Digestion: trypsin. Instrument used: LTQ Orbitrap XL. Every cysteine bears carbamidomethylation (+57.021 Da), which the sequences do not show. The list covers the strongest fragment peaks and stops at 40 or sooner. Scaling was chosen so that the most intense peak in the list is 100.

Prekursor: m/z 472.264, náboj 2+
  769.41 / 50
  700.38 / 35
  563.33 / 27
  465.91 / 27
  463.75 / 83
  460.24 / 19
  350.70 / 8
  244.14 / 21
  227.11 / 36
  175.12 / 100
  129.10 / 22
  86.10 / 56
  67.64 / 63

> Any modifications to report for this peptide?
No modifications to list.

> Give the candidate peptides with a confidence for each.
SRHPYKR 0.85

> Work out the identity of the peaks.
175.12 y1, 227.11 b2-NH3, 244.14 b2, 350.70 y5++, 460.24 b4-H2O, 463.75 parent-NH3++, 563.33 y4, 700.38 y5, 769.41 b6

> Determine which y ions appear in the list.
y1, y4 and y5.

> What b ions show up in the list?
b2 and b6.

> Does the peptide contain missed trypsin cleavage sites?
2, located after R2 and K6.

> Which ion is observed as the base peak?
For m/z 175.12, the assignment is y1: the last residue (R), charge 1+.